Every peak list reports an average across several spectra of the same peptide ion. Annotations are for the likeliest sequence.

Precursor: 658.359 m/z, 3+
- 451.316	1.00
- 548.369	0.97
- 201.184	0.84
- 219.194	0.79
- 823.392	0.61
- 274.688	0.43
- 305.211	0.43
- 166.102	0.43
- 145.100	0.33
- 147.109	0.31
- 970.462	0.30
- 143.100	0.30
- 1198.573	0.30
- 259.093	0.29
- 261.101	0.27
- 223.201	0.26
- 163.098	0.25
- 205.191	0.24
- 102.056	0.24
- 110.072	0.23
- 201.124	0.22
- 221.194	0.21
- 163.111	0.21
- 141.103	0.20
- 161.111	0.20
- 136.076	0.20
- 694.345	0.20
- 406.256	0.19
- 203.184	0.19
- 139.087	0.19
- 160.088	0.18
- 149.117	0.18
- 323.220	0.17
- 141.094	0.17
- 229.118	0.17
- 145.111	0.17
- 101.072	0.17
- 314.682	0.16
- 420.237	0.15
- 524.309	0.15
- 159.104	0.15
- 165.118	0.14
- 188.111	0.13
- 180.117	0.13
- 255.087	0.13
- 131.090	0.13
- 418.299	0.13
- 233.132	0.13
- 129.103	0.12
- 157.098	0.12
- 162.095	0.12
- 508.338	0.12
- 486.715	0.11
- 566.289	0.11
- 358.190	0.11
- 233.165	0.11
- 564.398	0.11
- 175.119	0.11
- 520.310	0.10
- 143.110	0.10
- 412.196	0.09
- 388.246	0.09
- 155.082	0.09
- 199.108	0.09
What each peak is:
ion	m/z
y1	451.316
y2	548.369
y2^2	274.688
y4^2	388.246
b1	406.256
b2	566.289
b3	694.345
b4	823.392
b5	970.462
b7	1198.573
imm Q	101.072
imm E	102.056
cleaved tag	305.211
Peptide candidates:
- [iTRAQ8plex]-TC[Carbamidomethyl]QEFIDLNPK[iTRAQ8plex] (very strong)
PTMs: an iTRAQ 8-plex tag on the N-terminus, carbamidomethylation on C2 and an iTRAQ 8-plex tag on K11
Molecular formula: C73[13C]14H141N21[15N]2O26S
Share of listed intensity explained: 33%

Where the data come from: Species of origin: Escherichia coli. Fragmentation was done with HCD.